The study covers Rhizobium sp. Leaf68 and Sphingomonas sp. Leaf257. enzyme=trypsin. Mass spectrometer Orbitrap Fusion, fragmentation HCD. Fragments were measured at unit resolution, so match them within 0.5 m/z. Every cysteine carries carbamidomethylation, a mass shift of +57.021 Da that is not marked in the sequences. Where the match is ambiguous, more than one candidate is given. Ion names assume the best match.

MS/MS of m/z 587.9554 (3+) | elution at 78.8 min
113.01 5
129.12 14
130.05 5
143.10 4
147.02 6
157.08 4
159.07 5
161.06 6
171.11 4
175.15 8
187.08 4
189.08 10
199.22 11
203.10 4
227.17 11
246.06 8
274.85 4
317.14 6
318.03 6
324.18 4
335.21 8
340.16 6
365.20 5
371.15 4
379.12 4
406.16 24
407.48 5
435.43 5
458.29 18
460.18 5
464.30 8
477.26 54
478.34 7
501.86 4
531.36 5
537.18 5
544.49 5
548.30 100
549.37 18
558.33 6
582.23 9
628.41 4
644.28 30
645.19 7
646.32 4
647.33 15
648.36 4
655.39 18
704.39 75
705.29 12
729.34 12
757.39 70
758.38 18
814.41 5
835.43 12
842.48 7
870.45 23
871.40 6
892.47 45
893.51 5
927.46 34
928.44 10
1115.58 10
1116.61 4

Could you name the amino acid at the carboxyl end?
Arginine, R.

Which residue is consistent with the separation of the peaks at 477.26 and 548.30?
Gap: 71.04 | Match: alanine (A) | Residue mass: 71.04

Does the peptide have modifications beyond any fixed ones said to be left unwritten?
No, none to report.

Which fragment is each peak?
a_1 (129.12) | immonium W (159.07) | y_1 (175.15) | y_5^2 (274.85) | y_2-18 (317.14) | y_6^2 (324.18) | y_2 (335.21) | y_3 (406.16) | b_4 (458.29) | y_4-17 (460.18) | b_8^2 (464.30) | y_4 (477.26) | y_4 M+1 (478.34) | y_5-17 (531.36) | y_5 (548.30) | y_5 M+1 (549.37) | b_10^2 (558.33) | prec-18^3 (582.23) | b_5 (644.28) | b_5 M+1 (645.19) | y_6 (647.33) | y_6 M+1 (648.36) | y_7 (704.39) | y_7 M+1 (705.29) | b_6 (757.39) | b_6 M+1 (758.38) | y_8 (835.43) | a_7 (842.48) | b_7 (870.45) | b_7 M+1 (871.40) | y_9 (892.47) | y_9 M+1 (893.51) | b_8 (927.46) | b_8 M+1 (928.44) | b_10 (1115.58) | b_10 M+1 (1116.61)

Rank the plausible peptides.
  REGDWLIGMGVAAACR (99%)